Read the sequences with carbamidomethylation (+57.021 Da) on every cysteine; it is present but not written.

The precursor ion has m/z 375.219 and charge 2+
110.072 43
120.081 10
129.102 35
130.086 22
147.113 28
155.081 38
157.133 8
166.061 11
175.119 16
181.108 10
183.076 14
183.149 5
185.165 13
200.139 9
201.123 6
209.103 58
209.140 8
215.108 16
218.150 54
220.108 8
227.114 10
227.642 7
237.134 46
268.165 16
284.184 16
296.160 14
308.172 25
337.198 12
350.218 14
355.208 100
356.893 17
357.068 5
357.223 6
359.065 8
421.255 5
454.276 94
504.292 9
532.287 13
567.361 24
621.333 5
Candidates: {"(pyro)-QAIVHAK": "very high, 99%"}
Mods: cyclisation to pyroglutamate on the N-terminus | Chemical formula: C34H56N10O9 | Theoretical neutral mass: 748.4232 Da | Intensity explained: 84% | Cleavages seen: 5 of 6 | Protein: Delta-aminolevulinic acid dehydratase (hemB, B9L8M2) | Location: 148-154 | Observed mass: 748.423 Da
Assignments: 147.113: y(1)+, 218.150: y(2)+, 355.208: y(3)+, 454.276: y(4)+, 227.642: y(4)++, 567.361: y(5)+, 284.184: y(5)++, 183.076: b(2)+, 296.160: b(3)+, 532.287: b(5)+, 129.102: y(1)-H2O+, 130.086: y(1)-NH3+, 200.139: y(2)-H2O+, 201.123: y(2)-NH3+, 337.198: y(3)-H2O+, 155.081: a(2)+, 268.165: a(3)+, 504.292: a(5)+, 181.108: internal-HA-CO, 209.103: internal-HA, 209.140: internal-VH-CO, 237.134: internal-VH, 308.172: internal-VHA, 350.218: internal-IVH, 421.255: internal-AIVH, 110.072: immonium H

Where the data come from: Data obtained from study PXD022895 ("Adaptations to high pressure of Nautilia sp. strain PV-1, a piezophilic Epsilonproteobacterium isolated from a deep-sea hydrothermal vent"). The sample was taken from Nautilia sp. PV-1. Conditions of this sample: strain: PV-1; material: cells; genome: NZ_CP026530. Protein cleavage by trypsin. Mass spectrometer used: Q Exactive HF.